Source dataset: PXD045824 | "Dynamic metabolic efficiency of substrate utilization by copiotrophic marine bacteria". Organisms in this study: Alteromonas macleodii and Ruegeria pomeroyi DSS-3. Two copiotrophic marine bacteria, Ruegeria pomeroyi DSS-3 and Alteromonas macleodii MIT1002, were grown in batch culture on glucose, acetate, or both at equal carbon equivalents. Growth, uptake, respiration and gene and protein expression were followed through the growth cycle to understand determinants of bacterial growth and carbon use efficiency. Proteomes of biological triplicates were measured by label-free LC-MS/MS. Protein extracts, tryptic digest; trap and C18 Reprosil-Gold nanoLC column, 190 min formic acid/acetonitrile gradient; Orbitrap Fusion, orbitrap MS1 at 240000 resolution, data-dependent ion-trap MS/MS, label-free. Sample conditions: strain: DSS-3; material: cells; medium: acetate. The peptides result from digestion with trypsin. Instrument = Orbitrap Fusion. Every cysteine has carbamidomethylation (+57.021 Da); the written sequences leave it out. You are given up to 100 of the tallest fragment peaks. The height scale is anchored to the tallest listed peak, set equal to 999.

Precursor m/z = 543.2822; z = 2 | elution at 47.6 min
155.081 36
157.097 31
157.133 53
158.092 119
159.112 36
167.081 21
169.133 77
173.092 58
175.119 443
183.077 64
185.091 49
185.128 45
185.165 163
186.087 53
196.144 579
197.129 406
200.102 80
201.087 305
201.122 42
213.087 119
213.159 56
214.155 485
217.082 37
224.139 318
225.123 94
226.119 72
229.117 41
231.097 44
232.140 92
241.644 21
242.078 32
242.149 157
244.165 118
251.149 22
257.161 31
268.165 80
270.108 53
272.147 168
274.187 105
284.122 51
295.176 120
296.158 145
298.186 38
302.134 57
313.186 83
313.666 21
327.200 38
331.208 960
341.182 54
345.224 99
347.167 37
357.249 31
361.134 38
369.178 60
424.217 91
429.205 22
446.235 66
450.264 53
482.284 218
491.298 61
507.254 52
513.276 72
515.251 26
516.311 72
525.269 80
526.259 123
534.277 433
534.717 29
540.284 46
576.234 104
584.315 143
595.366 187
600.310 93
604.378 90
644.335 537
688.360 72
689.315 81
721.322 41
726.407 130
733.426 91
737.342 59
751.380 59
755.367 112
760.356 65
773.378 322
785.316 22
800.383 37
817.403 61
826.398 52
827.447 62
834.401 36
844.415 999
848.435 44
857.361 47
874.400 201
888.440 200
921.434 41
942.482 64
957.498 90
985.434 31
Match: QLAETPDGVR
Match confidence: 0.99
Formula: C45H76N14O17; Calculated monoisotopic mass: 1084.5513 Da; Precursor mass error: -1.3 ppm; Explained intensity: 57%; Source protein: DNA-binding protein, putative (SPO1090, Q5LUG4); Taxon: Ruegeria pomeroyi; Neutral mass: 1084.550 Da; Residues the ladder does not order: none
Annotation: 175.12 y1; 274.19 y2; 331.21 y3; 446.24 y4; 272.15 y5++; 644.34 y6; 773.38 y7; 844.42 y8; 957.50 y9; 242.15 b2; 313.19 b3; 158.09 y1-NH3; 257.16 y2-NH3; 429.21 y4-NH3; 313.67 y6-H2O++; 826.40 y8-H2O; 224.14 b2-H2O; 225.12 b2-NH3; 295.18 b3-H2O; 296.16 b3-NH3; 424.22 b4-H2O; 525.27 b5-H2O; 737.34 b7-H2O; 214.16 a2; 534.28 prec-H2O++; 157.10 int. GV; 157.13 int. LA-CO; 173.09 int. AE-CO; 183.08 int. AE-H2O; 185.09 int. PD-CO; 185.13 int. LA; 201.09 int. AE; 213.09 int. PD; 231.10 int. ET; 270.11 int. PDG; 284.12 int. AET-H2O; 302.13 int. AET; 369.18 int. PDGV
Apparently also in the isolation window: LVNAINDDGR/2 at m/z 543.78, with 213.16 b2; 232.14 y2; 327.20 b3; 347.17 y3; 576.23 y5; 760.36 y7; 874.40 y8